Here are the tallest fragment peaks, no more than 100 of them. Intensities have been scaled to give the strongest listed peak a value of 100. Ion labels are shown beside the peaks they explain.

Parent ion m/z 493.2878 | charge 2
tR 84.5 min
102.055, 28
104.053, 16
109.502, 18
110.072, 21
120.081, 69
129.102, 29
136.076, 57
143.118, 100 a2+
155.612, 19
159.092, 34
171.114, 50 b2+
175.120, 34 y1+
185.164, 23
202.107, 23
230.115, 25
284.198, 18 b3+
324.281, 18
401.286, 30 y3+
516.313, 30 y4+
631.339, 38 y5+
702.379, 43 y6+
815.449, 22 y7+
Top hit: GLLADN[Deamidated]LIR
Probability correct: 99%
Other candidates: nothing close
Mods: deamidation on N6 | Calculated monoisotopic mass: 984.5604 Da | Intensity explained: 49% | Backbone bonds with an ion: 6 of 8 | Organism: Mus musculus

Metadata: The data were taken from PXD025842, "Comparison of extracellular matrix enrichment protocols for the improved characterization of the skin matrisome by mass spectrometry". The sample was prepared from Mus musculus. The study compares four protocols for enriching extracellular matrix proteins from mouse back skin (compartmental enrichment, chemical decellularization, enzymatic decellularization with phospholipase A2, and detergent solubility profiling) against total skin lysates. Each protocol yields several sequential extraction-buffer fractions plus an insoluble pellet, all analysed by proteomics. Three mice were processed in parallel with all protocols. Experimental condition: material: back skin; extract: enzymatic decellularization (phospholipase A2). Protein cleavage by trypsin. Mass spectrometer used: Q Exactive HF.